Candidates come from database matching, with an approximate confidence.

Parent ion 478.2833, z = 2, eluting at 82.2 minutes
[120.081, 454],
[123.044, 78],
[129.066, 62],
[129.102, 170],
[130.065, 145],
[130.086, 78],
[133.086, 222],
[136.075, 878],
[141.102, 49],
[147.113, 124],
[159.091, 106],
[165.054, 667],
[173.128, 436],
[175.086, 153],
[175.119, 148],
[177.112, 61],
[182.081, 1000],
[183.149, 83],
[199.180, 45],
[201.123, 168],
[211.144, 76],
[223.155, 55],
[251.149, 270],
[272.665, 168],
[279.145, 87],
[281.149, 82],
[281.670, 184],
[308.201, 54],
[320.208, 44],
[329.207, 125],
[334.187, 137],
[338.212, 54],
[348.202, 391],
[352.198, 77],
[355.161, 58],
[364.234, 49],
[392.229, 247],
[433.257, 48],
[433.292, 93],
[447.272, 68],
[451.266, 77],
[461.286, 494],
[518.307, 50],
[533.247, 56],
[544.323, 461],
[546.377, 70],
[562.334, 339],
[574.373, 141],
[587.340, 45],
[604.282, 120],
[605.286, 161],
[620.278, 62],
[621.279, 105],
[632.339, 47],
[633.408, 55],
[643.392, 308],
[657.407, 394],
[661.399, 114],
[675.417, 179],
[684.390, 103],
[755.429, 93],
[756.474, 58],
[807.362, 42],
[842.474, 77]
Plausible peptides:
  IPIHLTVY (0.99)
PTMs: none
Formula: C47H74N10O11
Precursor mass error: -1.9 ppm
Explained intensity: 45%
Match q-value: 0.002
Termini: one end was not made by the enzyme
Matched peaks: 136.075: imm(Y), 182.081: y1, 183.149: a2, 211.144: b2, 281.149: y2, 329.207: b6-H2O++, 334.187: int. HLT-H2O, 338.212: b6++, 348.202: int. PIH, 352.198: int. HLT, 364.234: int. IHL, 433.292: a4, 451.266: int. HLTV, 461.286: b4, 546.377: a5, 562.334: int. PIHLT, 574.373: b5, 632.339: y5, 657.407: b6-H2O, 661.399: int. PIHLTV, 675.417: b6, 756.474: b7-H2O, 842.474: y7

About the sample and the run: Sample: Marchantia polymorpha. Digestion was done with trypsin. Data were collected with HCD fragmentation on Orbitrap Exploris 480.